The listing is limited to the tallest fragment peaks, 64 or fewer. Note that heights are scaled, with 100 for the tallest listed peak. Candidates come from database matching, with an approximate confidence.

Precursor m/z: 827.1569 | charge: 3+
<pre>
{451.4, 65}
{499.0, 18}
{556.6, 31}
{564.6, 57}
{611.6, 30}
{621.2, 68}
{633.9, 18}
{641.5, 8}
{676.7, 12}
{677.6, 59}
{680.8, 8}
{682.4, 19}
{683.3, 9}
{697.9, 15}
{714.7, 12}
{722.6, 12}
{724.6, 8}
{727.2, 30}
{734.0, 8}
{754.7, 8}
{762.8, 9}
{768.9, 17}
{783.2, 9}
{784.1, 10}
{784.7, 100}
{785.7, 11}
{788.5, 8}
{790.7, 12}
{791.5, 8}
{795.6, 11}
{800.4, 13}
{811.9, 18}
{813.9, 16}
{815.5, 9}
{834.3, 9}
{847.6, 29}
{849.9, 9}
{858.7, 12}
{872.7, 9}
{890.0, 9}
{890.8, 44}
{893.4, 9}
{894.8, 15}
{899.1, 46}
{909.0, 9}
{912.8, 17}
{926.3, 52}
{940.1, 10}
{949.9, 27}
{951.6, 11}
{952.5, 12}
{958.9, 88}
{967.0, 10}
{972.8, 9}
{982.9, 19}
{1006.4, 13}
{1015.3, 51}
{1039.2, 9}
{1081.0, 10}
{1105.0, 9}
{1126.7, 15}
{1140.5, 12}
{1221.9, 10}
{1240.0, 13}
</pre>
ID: SLADELALVDVLEDK(+304.21)LK(+304.21) (almost certain, 99%)
Mods: a TMTpro tag on K15 and a TMTpro tag on K17
Chemical formula: C99[13C]14H193N21[15N]4O35
Calculated monoisotopic mass: 2478.4442 Da
Precursor mass error: +1.9 ppm
Intensity explained: 53%
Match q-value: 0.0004
Protein: L-lactate dehydrogenase B chain (LDHB, P07195)
Position in protein: 44-60
Protein's organism: Homo sapiens
Precursor neutral mass: 2478.449 Da
Stretches of unproven order: S1-L2, D4-E5, L12-D14
Explained peaks: y1 (451.4), y2 (564.6), y3^2 (499.0), y6^2 (677.6), y7^2 (727.2), y8^2 (784.7), y9^2 (834.3), y10^2 (890.8), y11^2 (926.3), y12^2 (982.9), y14^2 (1105.0), y15^2 (1140.5), b11 (1126.7), b15^2 (958.9), b16^2 (1015.3), y15-H2O^3 (754.7), b12-H2O^2 (611.6), b16-H2O^2 (1006.4), y9^3 or y4^2 (556.6)

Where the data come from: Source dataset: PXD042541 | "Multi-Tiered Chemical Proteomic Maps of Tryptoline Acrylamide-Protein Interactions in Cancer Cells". Taxon: Homo sapiens. Recorded for this sample: strain: Ramos; material: cells. Cleaved with trypsin. Frag. method: CID. Expect fragment mass errors of up to 0.5 m/z.